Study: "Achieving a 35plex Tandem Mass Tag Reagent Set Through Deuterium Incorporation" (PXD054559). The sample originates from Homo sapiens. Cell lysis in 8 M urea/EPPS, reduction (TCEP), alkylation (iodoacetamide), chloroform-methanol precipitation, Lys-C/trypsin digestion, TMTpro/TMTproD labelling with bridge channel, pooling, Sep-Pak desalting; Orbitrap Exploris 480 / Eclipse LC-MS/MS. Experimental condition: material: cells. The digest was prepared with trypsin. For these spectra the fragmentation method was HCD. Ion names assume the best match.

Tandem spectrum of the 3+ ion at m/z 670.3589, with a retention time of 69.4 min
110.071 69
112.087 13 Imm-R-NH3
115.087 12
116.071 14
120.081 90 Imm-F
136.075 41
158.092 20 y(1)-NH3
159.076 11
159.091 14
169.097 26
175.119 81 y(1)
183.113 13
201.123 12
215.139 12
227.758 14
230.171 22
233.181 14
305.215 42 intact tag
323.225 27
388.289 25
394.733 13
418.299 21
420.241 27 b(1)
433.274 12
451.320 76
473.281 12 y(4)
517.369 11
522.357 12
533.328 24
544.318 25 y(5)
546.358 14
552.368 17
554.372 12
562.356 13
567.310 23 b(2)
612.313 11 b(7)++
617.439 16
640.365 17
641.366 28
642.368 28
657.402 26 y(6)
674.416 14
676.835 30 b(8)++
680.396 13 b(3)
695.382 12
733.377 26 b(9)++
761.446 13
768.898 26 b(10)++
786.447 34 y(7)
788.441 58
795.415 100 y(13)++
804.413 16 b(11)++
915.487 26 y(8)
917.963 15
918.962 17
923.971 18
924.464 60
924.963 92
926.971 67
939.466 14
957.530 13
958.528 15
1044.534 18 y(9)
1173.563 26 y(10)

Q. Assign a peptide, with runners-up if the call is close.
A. [TMTpro]-DFLREEEEIAAQVR - 99%

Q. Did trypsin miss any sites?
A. 1; cleavage was missed after R4.

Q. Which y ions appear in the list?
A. y1, y4, y5, y6, y7, y8, y9, y10 and y13.